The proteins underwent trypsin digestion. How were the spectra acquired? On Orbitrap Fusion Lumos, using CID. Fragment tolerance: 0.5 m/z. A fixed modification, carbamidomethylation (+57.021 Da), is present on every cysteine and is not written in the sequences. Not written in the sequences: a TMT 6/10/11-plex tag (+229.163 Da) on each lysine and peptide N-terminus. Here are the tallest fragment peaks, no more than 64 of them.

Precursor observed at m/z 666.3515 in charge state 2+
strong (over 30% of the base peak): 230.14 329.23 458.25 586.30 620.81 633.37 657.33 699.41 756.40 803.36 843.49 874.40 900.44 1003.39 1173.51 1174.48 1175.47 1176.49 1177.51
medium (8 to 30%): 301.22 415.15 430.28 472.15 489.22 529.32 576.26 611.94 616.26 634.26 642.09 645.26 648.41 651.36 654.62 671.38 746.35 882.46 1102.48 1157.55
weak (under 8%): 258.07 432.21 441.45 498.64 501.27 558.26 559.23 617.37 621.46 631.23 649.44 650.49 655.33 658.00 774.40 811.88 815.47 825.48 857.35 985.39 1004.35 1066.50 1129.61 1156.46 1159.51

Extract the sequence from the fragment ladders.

Precursor: m/z 666.3515; charge: 2+; neutral mass: 1330.688 Da.

From a start of water plus a proton (19.018), the y ions read from the C-terminal end:
y ion 432.21: +413.19 = a gap (residues unknown)
y ion 489.22: +57.01 = G
y ion 576.26: +87.04 = S
y ion 633.37: +57.11 = G
y ion 746.35: +112.98 = L/I
y ion 803.36: +57.01 = G
y ion 874.40: +71.04 = A
y ion 1003.39: +128.99 = E
What is left from the last y ion to MH+: 328.31 = V with the terminal +229.16

The b ladder begins at 1.007 (a proton) and is read from the N-terminus:
b1 329.23: +328.22 = V with the terminal +229.16
b2 458.25: +129.02 = E
b3 529.32: +71.07 = A
b4 586.30: +56.98 = G
b5 699.41: +113.11 = L/I
b6 756.40: +56.99 = G
b7 843.49: +87.09 = S
b8 900.44: +56.95 = G
b10 1157.55: +257.11 = a mass that would fit A + W, or C(+57.02) + P, or E + Q, or R + T
(MH+ - H2O) less the final b ion: 156.14 = R

Putting the steps together: VEAGLGSG(257.11 Da)R. This is not a full sequence. L = Leu or Ile.

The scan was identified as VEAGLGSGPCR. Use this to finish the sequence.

PC[Carbamidomethyl] accounts for the 257.11 gap (calc. 257.083).
Whole peptide: calculated 1330.687 Da, measured 1330.688.

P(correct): 99%
Identified fragments: 301.22 is a_1+ | 329.23 is b_1+ | 415.15 is y_3-NH3+ | 430.28 is a_2+ | 432.21 is y_3+ | 458.25 is b_2+ | 472.15 is y_4-NH3+ | 489.22 is y_4+ | 501.27 is a_3+ | 529.32 is b_3+ | 559.23 is y_5-NH3+ | 576.26 is y_5+ | 586.30 is b_4+ | 616.26 is y_6-NH3+ | 617.37 is y_6-NH3+ iso1 | 633.37 is y_6+ | 634.26 is y_6+ iso1 | 657.33 is p-H2O++ | 671.38 is a_5+ | 699.41 is b_5+ | 746.35 is y_7+ | 756.40 is b_6+ | 803.36 is y_8+ | 815.47 is a_7+ | 825.48 is b_7-H2O+ | 843.49 is b_7+ | 857.35 is y_9-NH3+ | 874.40 is y_9+ | 882.46 is b_8-H2O+ | 900.44 is b_8+ | 985.39 is y_10-H2O+ | 1003.39 is y_10+ | 1004.35 is y_10+ iso1 | 1129.61 is a_10+ | 1157.55 is b_10+